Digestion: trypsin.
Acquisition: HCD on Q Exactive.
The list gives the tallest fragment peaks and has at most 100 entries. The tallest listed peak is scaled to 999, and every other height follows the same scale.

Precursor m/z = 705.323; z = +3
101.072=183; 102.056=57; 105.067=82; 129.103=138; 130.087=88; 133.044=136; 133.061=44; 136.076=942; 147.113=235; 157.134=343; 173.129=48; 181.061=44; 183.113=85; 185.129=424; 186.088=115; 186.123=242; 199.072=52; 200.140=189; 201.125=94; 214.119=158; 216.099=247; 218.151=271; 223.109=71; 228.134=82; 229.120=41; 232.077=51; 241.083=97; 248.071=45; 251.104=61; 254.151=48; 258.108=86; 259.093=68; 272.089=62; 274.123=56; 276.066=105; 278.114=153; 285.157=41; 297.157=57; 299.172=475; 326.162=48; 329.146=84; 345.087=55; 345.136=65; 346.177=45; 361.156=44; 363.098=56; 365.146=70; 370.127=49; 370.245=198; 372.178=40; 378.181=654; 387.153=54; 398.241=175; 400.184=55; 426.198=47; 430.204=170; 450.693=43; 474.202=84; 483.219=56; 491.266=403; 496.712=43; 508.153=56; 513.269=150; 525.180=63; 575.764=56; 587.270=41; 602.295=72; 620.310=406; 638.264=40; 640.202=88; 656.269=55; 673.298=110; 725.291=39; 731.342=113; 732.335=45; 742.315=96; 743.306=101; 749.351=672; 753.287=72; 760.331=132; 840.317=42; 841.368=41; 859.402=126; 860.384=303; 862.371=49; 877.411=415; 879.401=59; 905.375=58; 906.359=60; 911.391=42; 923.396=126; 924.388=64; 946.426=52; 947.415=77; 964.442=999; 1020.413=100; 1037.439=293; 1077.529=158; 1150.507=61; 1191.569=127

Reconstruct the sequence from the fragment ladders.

Since the precursor at m/z 705.323 has charge 3+, its neutral mass is 2112.947 Da.

y series from the C-terminal end, starting value H2O + H+ (19.018):
y1 147.113: +128.095 = K
y2 218.151: +71.038 = A
y3 378.181: +160.030 = C(+57.02)
y4 491.266: +113.085 = L/I
y5 620.310: +129.044 = E
y6 749.351: +129.041 = E
y7 877.411: +128.060 = Q
y8 964.442: +87.031 = S
y9 1077.529: +113.087 = L/I
y10 1191.569: +114.040 = N
From the last y ion to the intact peptide (MH+): 922.39 = an unresolved gap

Beginning at a proton (1.007), read the b ions from the N-terminus:
b2 185.129: +184.122 = possibly A + L/I
b3 299.172: +114.043 = N
b4 398.241: +99.069 = V
b5 513.269: +115.028 = D
b6 673.298: +160.029 = C(+57.02)
b7 760.331: +87.033 = S
b8 923.396: +163.065 = Y
b9 1037.439: +114.043 = N

Putting the steps together: <gap 184.122>NVDC(+57.02)SYNLSQEELC(+57.02)AK. This is not a full sequence. I and L are not distinguished.

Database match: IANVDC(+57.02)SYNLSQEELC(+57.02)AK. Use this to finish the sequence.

IA weighs 184.121, for the gap of 184.122.
The whole peptide comes to 2112.946 Da, against 2112.947 measured.

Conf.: high
Peak annotations: {"y8": 964.44, "Imm-Y": 136.08, "y6": 749.35, "y3": 378.18, "b3": 299.17, "b2": 185.13, "y7": 877.41, "y5": 620.31, "y4": 491.27, "a2": 157.13, "y7-NH3": 860.38, "b9": 1037.44, "y2": 218.15, "internal SQ": 216.10, "internal NV-CO": 186.12, "y1": 147.11, "a4": 370.25, "y2-H2O": 200.14, "Imm-Q": 101.07, "b4": 398.24, "y7-H2O++": 430.20, "y9": 1077.53, "internal NV": 214.12, "internal YN": 278.11, "b5": 513.27, "y1-H2O": 129.10, "Imm-C(cam)": 133.04, "b7": 760.33, "y10": 1191.57, "y7-H2O": 859.40, "b8": 923.40, "internal AN": 186.09, "y6-H2O": 731.34, "b6": 673.30, "internal DC(+57.02)": 276.07, "b7-NH3": 743.31, "b9-NH3": 1020.41, "internal EE-H2O": 241.08, "b7-H2O": 742.32, "y2-NH3": 201.13, "y1-NH3": 130.09, "internal QE": 258.11, "internal NVD": 329.15, "internal ELC(+57.02)A": 474.20, "internal NL": 228.13, "y8-NH3": 947.42, "y5-H2O": 602.30, "internal SY-CO": 223.11, "internal SYN": 365.15, "internal EE": 259.09, "internal C(+57.02)SYN": 525.18, "internal SY": 251.10, "Imm-E": 102.06, "internal DC(+57.02)S": 363.10, "internal LC(+57.02)": 274.12, "internal ANVD": 400.18, "internal DC(+57.02)S-H2O": 345.09, "b6-NH3": 656.27, "internal QEE": 387.15, "y8-H2O": 946.43, "internal C(+57.02)A": 232.08, "a7": 732.34, "internal C(+57.02)S": 248.07, "y3-NH3": 361.16, "internal ANV": 285.16, "internal EEL": 372.18}